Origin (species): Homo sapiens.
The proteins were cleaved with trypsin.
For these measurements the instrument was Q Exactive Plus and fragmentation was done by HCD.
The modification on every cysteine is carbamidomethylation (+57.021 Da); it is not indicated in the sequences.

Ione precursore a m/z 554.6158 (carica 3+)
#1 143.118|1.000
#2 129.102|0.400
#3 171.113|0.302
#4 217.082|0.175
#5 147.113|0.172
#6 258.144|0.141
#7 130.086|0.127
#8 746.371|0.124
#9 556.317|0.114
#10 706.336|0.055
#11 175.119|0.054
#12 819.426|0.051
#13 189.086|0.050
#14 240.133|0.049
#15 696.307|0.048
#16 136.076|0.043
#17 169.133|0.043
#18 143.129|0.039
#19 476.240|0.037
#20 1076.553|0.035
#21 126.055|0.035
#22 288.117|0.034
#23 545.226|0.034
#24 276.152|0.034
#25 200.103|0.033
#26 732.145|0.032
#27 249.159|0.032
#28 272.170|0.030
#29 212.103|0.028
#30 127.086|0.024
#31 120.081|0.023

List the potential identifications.
AVSEAQEKLTESNQK (high, 99%)

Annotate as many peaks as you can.
129.102 y1-H2O, 130.086 y1-NH3, 143.118 a2, 147.113 y1, 171.113 b2, 189.086 internal SE-CO, 200.103 internal AQ, 217.082 internal SE, 240.133 b3-H2O, 258.144 b3, 288.117 internal SEA, 476.240 y4, 706.336 y6, 746.371 y13(2+), 819.426 y7, 1076.553 y9

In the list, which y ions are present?
y1, y4, y6, y7, y9 and y13.

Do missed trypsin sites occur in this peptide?
1, on the C-terminal side of K8.

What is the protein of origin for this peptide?
Serine/threonine-protein kinase N1 (PKN1, Q16512), residues 249 to 263.